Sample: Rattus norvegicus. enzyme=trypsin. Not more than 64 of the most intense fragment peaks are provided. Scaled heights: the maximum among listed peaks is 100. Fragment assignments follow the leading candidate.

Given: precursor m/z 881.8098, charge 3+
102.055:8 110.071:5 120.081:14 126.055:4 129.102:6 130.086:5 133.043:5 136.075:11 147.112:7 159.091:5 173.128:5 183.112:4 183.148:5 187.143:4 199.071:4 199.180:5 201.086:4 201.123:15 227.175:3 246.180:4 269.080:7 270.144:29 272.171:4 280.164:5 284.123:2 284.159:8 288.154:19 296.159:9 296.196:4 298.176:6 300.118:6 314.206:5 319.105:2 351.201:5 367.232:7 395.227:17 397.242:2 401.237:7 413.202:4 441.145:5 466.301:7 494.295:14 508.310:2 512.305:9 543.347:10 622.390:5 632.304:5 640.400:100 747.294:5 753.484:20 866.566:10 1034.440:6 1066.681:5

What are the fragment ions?
m/z 147.11: y1
m/z 246.18: y2
m/z 173.13: y3^2
m/z 543.35: y5
m/z 640.40: y6
m/z 753.48: y7
m/z 866.57: y8
m/z 1066.68: y10
m/z 288.15: b3
m/z 401.24: b4
m/z 632.30: b6
m/z 1034.44: b10
m/z 129.10: y1-H2O
m/z 130.09: y1-NH3
m/z 622.39: y6-H2O
m/z 270.14: b3-H2O
m/z 183.11: internal SL-H2O
m/z 199.18: internal LL-CO
m/z 201.09: internal AE
m/z 201.12: internal SL
m/z 227.18: internal LL
m/z 280.16: internal PTV-H2O
m/z 296.16: internal PPT
m/z 296.20: internal SLL-H2O
m/z 298.18: internal PTV
m/z 314.21: internal SLL
m/z 319.11: internal C[Carbamidomethyl]AS
m/z 395.23: internal PPTV
m/z 397.24: internal PTVV
m/z 494.30: internal PPTVV
m/z 102.06: imm(E)
m/z 133.04: imm(C(cam))

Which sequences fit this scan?
SSLLC[Carbamidomethyl]ASDAELSETLSLLLPPTVVK
Probability: 0.99
Next best: none

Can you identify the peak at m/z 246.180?
m/z: 246.180 | Ion: y2 | Description: the last 2 residues (VK), charge 1+